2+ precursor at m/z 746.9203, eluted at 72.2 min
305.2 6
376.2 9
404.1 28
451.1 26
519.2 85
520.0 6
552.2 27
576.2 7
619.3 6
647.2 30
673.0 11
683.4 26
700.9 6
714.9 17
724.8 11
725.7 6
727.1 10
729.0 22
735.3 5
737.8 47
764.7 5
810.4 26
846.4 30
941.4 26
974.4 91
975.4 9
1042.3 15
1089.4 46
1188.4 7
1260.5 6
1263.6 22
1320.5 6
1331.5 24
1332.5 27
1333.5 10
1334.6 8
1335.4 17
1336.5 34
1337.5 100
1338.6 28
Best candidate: (+304.21)-VDGAYMTK(+304.21)
ID confidence: near certain, 99%
Theoretical neutral mass: 1491.8252 Da; Mass error: +0.5 ppm; Matched intensity: 58%; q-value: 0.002; Species: Homo sapiens; Measured neutral mass: 1491.826 Da; Peptide ends: one end was not made by the enzyme; Order taken from the database: none
Identified fragments: 376.2: a1, 404.1: b1, 451.1: y1, 519.2: b2, 552.2: y2, 576.2: b3, 619.3: a4, 647.2: b4, 683.4: y3, 737.8: prec-H2O^2, 810.4: b5, 846.4: y4, 941.4: b6, 974.4: y6, 975.4: y6 M+1, 1042.3: b7, 1089.4: y7

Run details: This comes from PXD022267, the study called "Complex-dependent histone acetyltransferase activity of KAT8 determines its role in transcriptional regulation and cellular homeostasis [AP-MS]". The sample was taken from Homo sapiens. Sample conditions: strain: THP-1; material: cells, anti-FLAG immunoprecipitate; treatment: anti-FLAG pull-down; mixed bait: parental, FLAG-KANSL2, FLAG-KANSL3, FLAG-KAT8. Digestion: trypsin. The measurements used Orbitrap Fusion Lumos as the mass spectrometer and CID for fragmentation. Fragments were measured at unit resolution, so match them within 0.5 m/z.